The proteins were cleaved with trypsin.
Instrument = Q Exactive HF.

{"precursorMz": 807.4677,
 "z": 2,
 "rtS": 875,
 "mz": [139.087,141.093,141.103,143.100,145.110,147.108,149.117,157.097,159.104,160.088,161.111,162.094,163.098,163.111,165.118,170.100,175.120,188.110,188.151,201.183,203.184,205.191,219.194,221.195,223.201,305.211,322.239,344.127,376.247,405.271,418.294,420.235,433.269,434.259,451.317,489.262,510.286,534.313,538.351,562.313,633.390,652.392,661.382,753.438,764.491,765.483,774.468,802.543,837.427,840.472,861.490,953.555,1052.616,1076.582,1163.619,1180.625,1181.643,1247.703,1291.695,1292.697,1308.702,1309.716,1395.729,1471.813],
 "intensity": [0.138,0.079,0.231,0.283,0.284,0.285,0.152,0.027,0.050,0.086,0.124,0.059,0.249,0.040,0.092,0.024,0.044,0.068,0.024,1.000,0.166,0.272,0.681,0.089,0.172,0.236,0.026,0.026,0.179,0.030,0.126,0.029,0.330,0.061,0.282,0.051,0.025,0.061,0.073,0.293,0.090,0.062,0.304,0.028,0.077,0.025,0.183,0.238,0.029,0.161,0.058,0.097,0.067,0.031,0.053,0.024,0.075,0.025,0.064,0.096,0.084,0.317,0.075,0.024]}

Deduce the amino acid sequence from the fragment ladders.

Precursor at m/z 807.4677 and 2+, hence neutral mass 1612.921 Da.

For the y series, read from the C-terminus and start from water plus a proton (19.018):
y1 451.317: +432.299 = K(+304.21)
y2 538.351: +87.034 = S
y3 652.392: +114.041 = N
y4 753.438: +101.046 = T
y5 840.472: +87.034 = S
y6 953.555: +113.083 = L/I
y7 1052.616: +99.061 = V
Last y ion to whole peptide (MH+): 561.31 = tentatively A + W, or E + Q, after taking off the terminal +304.21, order unknown

b ladder (N-terminus first), start = proton (1.007):
b1 433.269: +432.262 = Q with the terminal +304.21
b2 562.313: +129.044 = E
b3 661.382: +99.069 = V
b4 774.468: +113.086 = L/I
b5 861.490: +87.022 = S
b7 1076.582: +215.092 = tentatively N + T, or Q + S, order unknown
b8 1163.619: +87.037 = S
What remains between the final b ion and the whole peptide (MH+, less water)? 432.30 = K(+304.21)

Matched peptide: (itraq8)-QEVISTNSK(itraq8). Calculated mass: 1612.925 Da. The steps do not tell L from I, so the letters chosen there are not shown by the ladders.

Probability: 99%
Ion assignments:
ion	m/z
y1+	451.317
y2+	538.351
y3+	652.392
y4+	753.438
y5+	840.472
y6+	953.555
y7+	1052.616
b1+	433.269
b2+	562.313
b3+	661.382
b4+	774.468
b5+	861.490
b7+	1076.582
b8+	1163.619
a1+	405.271
a2+	534.313
a3+	633.390
cleaved tag	305.211